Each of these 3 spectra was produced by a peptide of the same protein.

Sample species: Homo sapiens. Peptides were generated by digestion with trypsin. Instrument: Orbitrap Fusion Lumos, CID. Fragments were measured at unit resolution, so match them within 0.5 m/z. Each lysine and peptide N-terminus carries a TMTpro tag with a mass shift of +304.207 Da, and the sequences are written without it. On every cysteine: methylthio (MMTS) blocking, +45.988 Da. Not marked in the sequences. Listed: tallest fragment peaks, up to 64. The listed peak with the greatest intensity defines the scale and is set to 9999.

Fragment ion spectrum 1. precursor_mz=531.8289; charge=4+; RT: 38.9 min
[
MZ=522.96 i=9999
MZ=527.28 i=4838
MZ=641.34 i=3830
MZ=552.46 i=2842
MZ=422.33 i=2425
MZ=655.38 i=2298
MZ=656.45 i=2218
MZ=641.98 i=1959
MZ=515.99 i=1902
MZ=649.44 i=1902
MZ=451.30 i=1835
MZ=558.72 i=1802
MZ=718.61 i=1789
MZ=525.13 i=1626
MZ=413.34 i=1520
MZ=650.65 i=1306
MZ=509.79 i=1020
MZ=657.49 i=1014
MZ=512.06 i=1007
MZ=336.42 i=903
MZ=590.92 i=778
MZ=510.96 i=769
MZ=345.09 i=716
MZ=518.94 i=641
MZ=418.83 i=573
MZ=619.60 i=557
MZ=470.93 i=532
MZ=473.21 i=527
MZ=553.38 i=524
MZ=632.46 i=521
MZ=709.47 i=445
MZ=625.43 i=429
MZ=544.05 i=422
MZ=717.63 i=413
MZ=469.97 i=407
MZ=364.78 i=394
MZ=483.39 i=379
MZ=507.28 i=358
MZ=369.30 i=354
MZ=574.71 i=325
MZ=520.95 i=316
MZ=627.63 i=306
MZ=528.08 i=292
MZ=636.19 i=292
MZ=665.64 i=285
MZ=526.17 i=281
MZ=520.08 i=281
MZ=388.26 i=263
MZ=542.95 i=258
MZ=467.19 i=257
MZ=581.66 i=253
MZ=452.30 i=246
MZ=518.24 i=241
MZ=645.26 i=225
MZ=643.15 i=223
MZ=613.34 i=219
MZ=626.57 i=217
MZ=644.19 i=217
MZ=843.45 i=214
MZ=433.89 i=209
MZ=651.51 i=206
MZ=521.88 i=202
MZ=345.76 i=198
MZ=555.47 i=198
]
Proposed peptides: {"KVSVSATPGHTK": "near certain"}
Fragment assignments:
  451.30 y1
  552.46 y2
  843.45 y5
  422.33 y5^2
  512.06 b4^2
  641.34 b7^2
  718.61 b9^2
  525.13 b10^3
  558.72 b11^3
  527.28 prec-H2O^4
  452.30 y1 isotope
  553.38 y2 isotope

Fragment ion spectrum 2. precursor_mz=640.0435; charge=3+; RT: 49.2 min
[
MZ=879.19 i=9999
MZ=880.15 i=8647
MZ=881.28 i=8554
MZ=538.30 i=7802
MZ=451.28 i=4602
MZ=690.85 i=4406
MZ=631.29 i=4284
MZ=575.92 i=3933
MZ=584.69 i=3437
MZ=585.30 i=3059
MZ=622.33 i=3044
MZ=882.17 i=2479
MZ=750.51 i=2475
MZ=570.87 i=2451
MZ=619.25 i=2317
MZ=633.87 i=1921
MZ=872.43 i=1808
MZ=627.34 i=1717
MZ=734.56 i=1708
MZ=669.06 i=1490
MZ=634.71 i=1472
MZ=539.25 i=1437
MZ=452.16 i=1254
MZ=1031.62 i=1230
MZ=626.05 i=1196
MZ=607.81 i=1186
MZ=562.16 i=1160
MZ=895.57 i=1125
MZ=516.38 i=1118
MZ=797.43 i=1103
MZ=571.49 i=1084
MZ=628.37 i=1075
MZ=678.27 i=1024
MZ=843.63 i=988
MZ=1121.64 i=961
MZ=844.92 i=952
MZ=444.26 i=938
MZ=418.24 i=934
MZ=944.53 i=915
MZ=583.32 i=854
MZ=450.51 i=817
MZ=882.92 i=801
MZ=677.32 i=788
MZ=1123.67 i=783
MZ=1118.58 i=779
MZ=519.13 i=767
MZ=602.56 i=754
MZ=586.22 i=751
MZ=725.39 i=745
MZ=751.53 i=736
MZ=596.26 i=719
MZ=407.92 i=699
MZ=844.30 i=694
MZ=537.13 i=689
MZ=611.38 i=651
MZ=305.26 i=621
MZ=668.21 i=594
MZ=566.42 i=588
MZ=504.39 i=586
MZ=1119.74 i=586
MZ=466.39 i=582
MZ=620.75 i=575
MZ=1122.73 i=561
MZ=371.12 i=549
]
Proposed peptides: {"QIHNFSHLVSK": "near certain"}
Fragment assignments:
  451.28 y1
  538.30 y2
  750.51 y4
  444.26 y5^2
  1121.64 y7
  797.43 b4
  944.53 b5
  1031.62 b6
  516.38 b6^2
  584.69 b7^2
  690.85 b9^2
  575.92 b7-H2O^2
  725.39 b10-H2O^2
  734.56 b10^2 or y10-H2O^2
  452.16 y1 isotope
  539.25 y2 isotope
  751.53 y4 isotope
  1122.73 y7 isotope

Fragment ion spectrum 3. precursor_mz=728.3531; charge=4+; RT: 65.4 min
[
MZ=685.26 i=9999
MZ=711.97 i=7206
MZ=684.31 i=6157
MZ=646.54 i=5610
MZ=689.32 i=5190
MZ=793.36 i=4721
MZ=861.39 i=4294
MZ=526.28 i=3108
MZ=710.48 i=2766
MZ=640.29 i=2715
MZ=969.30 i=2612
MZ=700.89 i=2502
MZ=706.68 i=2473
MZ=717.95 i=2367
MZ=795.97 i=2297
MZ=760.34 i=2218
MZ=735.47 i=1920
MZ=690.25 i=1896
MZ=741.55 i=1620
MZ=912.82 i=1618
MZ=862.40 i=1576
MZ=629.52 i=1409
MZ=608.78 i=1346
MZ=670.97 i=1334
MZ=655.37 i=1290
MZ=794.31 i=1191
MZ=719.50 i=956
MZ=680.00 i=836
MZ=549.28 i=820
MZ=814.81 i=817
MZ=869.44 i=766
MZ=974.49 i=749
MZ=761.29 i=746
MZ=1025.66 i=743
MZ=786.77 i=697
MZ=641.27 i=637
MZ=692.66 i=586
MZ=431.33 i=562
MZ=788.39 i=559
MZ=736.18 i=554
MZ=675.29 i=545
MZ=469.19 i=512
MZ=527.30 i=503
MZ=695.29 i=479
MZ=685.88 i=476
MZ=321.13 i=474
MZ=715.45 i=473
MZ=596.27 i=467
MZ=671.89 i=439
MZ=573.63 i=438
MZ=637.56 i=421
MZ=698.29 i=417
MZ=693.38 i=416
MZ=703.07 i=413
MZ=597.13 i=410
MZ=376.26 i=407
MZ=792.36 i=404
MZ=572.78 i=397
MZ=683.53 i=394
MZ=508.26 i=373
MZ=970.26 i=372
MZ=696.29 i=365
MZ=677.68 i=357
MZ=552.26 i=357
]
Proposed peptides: {"EDEDPHRPPTSEELLTAYGYMR": "near certain"}
Fragment assignments:
  469.19 y3
  526.28 y4
  689.32 y5
  760.34 y6
  861.39 y7
  974.49 y8
  706.68 y18^3
  549.28 b2
  793.36 b4
  969.30 b14^2
  646.54 b14^3
  1025.66 b15^2
  684.31 b15^3
  717.95 b16^3
  741.55 b17^3
  795.97 b18^3
  814.81 b19^3
  508.26 y4-H2O
  608.78 y10^2 or b13^3
  912.82 b13^2 or b21^3
  527.30 y4 isotope
  690.25 y5 isotope
  761.29 y6 isotope
  794.31 b4 isotope
  862.40 y7 isotope

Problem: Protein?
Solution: Large subunit GTPase 1 homolog (LSG1, Q9H089).

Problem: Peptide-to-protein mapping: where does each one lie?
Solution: QIHNFSHLVSK (356-366), KVSVSATPGHTK (411-422), EDEDPHRPPTSEELLTAYGYMR (496-517).

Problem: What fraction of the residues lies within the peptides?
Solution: 45 of 658 residues (7%).